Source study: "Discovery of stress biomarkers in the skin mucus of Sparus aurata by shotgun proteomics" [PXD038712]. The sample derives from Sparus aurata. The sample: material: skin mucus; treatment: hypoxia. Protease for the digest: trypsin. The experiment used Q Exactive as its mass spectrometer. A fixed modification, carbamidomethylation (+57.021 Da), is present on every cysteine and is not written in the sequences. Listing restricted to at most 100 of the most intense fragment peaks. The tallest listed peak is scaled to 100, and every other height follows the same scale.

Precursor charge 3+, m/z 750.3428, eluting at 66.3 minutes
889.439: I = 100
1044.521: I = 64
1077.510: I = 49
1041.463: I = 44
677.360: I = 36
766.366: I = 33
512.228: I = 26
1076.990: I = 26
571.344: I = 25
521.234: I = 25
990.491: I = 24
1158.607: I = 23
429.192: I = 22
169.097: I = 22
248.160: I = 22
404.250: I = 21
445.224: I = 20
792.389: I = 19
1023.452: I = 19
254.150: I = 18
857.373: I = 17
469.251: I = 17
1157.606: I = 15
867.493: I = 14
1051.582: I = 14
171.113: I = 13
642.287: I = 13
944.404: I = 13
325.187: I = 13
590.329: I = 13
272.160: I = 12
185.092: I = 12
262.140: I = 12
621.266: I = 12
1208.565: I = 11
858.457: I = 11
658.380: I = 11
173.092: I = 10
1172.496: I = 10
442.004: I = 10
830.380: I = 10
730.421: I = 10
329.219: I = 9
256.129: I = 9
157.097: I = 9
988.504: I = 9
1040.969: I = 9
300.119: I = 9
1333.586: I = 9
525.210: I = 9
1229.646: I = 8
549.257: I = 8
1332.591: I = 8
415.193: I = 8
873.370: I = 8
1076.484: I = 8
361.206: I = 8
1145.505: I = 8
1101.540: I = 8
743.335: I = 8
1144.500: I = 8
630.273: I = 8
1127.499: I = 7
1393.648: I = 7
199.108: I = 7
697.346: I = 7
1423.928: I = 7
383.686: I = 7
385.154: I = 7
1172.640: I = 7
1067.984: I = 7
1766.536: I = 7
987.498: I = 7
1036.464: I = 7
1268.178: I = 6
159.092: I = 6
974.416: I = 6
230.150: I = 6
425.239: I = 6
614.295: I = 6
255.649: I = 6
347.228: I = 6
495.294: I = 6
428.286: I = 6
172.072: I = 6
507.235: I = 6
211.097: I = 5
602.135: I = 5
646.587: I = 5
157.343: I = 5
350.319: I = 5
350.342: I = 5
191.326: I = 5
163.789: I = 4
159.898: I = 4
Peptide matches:
- PASGRPMCPSMSTPDSWGVTK	very high
Elemental formula: C94H149N27O31S3
Precursor error: -0.4 ppm
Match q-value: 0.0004
Peak labels:
* 889.439 = y8
* 1077.510 = y10
* 1041.463 = b10
* 677.360 = y6
* 512.228 = b10-H2O 2+
* 521.234 = b10 2+
* 990.491 = y9
* 429.192 = b8 2+
* 169.097 = b2
* 248.160 = y2
* 404.250 = y4
* 445.224 = y8 2+
* 792.389 = y7
* 1023.452 = b10-H2O
* 857.373 = b8
* 469.251 = b5
* 171.113 = int. TP-CO
* 642.287 = int. PDSWGV
* 590.329 = y5
* 185.092 = int. PS
* 621.266 = b12-H2O 2+
* 1208.565 = y11
* 1172.496 = b11
* 329.219 = y3-H2O
* 256.129 = b3
* 157.097 = int. GV
* 1040.969 = y19 2+
* 300.119 = int. PDS
* 1076.484 = y20 2+
* 1145.505 = a11 13C
* 1144.500 = a11
* 630.273 = b12 2+
* 199.108 = int. TP
* 697.346 = b7
* 159.092 = imm. W
* 230.150 = y2-H2O
* 347.228 = y3